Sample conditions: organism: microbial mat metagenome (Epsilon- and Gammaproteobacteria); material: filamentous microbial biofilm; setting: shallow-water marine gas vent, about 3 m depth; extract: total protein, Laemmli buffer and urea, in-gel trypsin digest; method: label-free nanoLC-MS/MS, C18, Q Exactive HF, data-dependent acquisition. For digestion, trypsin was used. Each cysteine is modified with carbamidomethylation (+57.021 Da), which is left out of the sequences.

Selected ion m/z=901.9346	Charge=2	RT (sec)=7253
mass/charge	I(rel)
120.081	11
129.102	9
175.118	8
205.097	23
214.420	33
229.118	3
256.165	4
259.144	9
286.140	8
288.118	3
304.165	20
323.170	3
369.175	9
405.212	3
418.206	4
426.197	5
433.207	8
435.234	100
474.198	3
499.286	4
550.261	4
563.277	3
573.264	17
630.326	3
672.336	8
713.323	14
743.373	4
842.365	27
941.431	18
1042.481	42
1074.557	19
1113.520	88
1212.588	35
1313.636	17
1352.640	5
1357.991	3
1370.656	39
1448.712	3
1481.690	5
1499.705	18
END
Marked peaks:
| m/z | ion |
|---|---|
| 120.081 | immonium F |
| 175.118 | y1 |
| 205.097 | b2 |
| 229.118 | int(VE) |
| 286.140 | int(GVE) |
| 288.118 | int(EGT) |
| 304.165 | b3 |
| 405.212 | a4 |
| 418.206 | y3-NH3 |
| 433.207 | b4 |
| 435.234 | y3 |
| 550.261 | y4 |
| 573.264 | b6-H2O |
| 672.336 | b7-H2O |
| 713.323 | y5 |
| 743.373 | b8-H2O |
| 842.365 | y6 |
| 941.431 | y7 |
| 1042.481 | y8 |
| 1113.520 | y9 |
| 1212.588 | y10 |
| 1313.636 | y11 |
| 1352.640 | y12-H2O |
| 1370.656 | y12 |
| 1481.690 | y13-H2O |
| 1499.705 | y13 |
Proposed peptide: FGVEGTVATVEYDPYR (99%)
Modified residues: none
Formula: C82H119N19O27
Precursor error: +1.3 ppm
Explained intensity: 83%
Backbone bonds with an ion: 13 of 15
Observed mass: 1801.855 Da
Residues the ladder does not order: F1-G2, P14-Y15